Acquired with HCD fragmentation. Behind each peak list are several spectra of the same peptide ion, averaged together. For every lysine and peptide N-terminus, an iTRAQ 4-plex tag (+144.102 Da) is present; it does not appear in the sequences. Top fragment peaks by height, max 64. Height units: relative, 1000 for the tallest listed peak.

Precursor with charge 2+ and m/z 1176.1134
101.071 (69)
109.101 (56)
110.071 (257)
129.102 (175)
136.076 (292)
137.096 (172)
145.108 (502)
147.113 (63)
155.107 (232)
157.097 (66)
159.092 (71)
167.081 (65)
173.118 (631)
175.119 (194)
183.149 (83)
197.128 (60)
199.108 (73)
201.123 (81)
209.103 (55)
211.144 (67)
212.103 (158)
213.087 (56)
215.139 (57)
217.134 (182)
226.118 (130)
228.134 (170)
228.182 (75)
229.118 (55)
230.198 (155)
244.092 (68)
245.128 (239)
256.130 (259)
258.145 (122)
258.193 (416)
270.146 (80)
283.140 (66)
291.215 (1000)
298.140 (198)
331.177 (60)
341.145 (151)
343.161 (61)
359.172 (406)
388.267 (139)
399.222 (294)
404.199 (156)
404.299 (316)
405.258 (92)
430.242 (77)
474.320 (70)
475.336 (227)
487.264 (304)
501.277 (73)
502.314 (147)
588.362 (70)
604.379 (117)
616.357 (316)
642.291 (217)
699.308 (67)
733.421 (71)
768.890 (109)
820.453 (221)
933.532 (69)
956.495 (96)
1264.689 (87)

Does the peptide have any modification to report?
None.

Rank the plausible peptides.
LPFNPQDMSPFLSEEAIK
Certainty: 99%

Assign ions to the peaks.
291.215 [y1]; 404.299 [y2]; 475.336 [y3]; 604.379 [y4]; 733.421 [y5]; 820.453 [y6]; 933.532 [y7]; 1264.689 [y10]; 258.193 [b1]; 502.314 [b3]; 616.357 [b4]; 956.495 [b7]; 230.198 [a1]; 474.320 [a3]; 588.362 [a4]; 341.145 [internal-PQD]; 359.172 [internal-PFN]; 699.308 [internal-PFNPQD]; 101.071 [immonium Q]; 145.108 [intact tag]